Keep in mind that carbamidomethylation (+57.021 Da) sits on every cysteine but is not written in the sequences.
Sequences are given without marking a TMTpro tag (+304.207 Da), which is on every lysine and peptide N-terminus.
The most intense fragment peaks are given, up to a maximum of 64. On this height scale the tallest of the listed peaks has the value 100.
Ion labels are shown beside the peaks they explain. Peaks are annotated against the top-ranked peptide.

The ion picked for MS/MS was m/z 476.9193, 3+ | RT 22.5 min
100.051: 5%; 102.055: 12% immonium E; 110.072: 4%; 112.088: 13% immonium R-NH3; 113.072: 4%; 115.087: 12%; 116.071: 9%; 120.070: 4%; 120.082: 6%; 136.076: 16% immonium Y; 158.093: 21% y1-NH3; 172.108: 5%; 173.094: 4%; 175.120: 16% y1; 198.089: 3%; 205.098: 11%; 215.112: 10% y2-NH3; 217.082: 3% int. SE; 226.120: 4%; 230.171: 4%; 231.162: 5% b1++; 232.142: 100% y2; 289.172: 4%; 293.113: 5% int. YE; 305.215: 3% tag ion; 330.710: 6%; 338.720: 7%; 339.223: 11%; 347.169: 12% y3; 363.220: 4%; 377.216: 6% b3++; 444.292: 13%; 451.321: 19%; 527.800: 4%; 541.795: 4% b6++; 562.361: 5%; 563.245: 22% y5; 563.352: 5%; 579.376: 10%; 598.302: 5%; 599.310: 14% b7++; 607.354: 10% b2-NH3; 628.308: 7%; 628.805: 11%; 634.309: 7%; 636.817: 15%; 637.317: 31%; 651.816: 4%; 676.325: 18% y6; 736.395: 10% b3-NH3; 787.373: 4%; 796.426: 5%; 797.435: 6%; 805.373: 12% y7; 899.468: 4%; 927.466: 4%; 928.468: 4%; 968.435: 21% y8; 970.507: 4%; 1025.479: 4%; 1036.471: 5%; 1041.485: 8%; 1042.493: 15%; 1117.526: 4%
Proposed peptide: RYELSEDGR 99%
Mods: only the fixed ones
Chemical formula: C54[13C]7H98N16[15N]2O21
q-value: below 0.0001
Protein match: Inactive phospholipase C-like protein 1 (Plcl1, Q3USB7)
Observed mass: 1427.736 Da

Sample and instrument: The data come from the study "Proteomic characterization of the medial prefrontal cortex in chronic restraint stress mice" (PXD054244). The sample was sourced from Mus musculus. Sample details: material: medial prefrontal cortex. Proteolysis was carried out with trypsin. Source instrument: Orbitrap Fusion Lumos.